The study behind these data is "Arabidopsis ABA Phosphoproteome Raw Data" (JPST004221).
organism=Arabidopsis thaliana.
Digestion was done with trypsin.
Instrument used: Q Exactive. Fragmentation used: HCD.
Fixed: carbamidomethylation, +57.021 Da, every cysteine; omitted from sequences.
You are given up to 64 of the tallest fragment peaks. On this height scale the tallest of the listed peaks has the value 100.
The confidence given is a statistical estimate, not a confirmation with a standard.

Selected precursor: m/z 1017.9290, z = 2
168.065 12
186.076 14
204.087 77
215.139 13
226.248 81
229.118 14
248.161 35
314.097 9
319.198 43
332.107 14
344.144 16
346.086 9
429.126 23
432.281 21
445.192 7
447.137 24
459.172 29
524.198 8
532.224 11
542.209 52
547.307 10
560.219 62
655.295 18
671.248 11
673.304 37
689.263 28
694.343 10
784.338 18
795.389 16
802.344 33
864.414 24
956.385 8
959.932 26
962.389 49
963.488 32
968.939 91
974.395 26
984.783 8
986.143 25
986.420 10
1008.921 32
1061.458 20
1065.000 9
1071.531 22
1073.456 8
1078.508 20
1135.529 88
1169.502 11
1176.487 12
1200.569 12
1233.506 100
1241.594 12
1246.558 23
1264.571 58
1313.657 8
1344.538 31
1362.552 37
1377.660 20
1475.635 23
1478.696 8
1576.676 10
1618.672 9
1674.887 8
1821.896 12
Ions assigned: y2 +TK (248.16), y3 +A (319.20), y4 +L (432.28), y5 +D (547.31), y6 +M[Oxidation] (694.34), y7 +T (795.39), y8 +S[Phospho] (962.39), y9 +V (1061.46), y10 +D (1176.49), y11 +G (1233.51), y12 +E (1362.55), y13 +L (1475.64), y14 +T (1576.68), b2 +ID (229.12), b3 +D (344.14), b4 +D (459.17), b5 +T (560.22), b6 +L (673.30), b7 +E (802.34), b9 +GD (974.40), b10 +V (1073.46), y8-H3PO4 (864.41), y9-H3PO4 (963.49), y10-H3PO4 (1078.51), y11-H3PO4 (1135.53), y11-CH4SO (1169.50), y12-H3PO4 (1264.57), y12-H2O (1344.54), y13-H3PO4 (1377.66), y14-H3PO4 (1478.70), b5-H2O (542.21), b6-H2O (655.30), b7-H2O (784.34), b9-H2O (956.39), b15-H3PO4 (1618.67), a5 (532.22), parent-H3PO4²⁺ (968.94), parent-H2O²⁺ (1008.92), TL internal (215.14), DDT-H2O internal (314.10), DDT internal (332.11), DDD internal (346.09), DDTL internal (445.19), DDDT internal (447.14)
Suggested sequence: IDDDTLEGDVS[Phospho]TM[Oxidation]DLATK
Confidence in the match: 0.90
Not ruled out: IDDDTLEGDVST[Phospho]M[Oxidation]DLATK - 0.05
The doubt is over which residue is modified.
PTMs: phosphorylation on S11 and oxidation on M13
Calculated monoisotopic mass: 2033.8388 Da
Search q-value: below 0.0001
Observed mass: 2033.843 Da
Residues the ladder does not order: I1-D2, T17-K18